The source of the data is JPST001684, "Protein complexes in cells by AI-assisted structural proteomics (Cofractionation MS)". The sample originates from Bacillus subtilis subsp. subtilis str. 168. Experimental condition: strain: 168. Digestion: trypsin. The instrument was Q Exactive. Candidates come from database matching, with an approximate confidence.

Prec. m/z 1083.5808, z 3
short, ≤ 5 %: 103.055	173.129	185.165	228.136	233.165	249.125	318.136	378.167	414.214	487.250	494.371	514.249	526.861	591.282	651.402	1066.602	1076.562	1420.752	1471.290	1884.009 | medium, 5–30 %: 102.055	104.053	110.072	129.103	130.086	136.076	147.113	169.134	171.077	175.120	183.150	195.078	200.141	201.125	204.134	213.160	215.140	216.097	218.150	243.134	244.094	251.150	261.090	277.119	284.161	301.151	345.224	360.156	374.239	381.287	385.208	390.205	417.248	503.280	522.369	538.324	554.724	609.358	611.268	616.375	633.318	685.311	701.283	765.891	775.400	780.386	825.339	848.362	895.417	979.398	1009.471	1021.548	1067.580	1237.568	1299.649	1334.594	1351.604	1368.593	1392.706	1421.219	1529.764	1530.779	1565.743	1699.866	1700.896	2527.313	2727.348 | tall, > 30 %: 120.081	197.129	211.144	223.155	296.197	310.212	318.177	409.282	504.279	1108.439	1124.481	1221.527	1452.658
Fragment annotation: y1 = 147.113, y3 = 374.239, y4 = 503.280, y5 = 616.375, y8 = 1021.548, y11 = 1392.706, y12 = 1529.764, y14 = 1699.866, y16 = 1884.009, y22 = 2527.313, y23^2 = 1299.649, y24 = 2727.348, y25^2 = 1420.752, b2 = 211.144, b3 = 310.212, b4 = 409.282, b5 = 522.369, b6 = 651.402, y1-H2O = 129.103, y1-NH3 = 130.086, a2 = 183.150, a4 = 381.287, a5 = 494.371, internal AGD = 244.094, internal PVV = 296.197, internal PVVLE = 538.324, internal PVVLEA = 609.358, imm. E = 102.055, imm. H = 110.072, imm. Y = 136.076, y12+i = 1530.779
Top hit: IPVVLEAGDQTIELAGLHEELEYLLENIK
Confidence: high, 99%
Molecular formula: C147H238N34O48
Precursor mass error: -0.7 ppm
Measured neutral mass: 3247.721 Da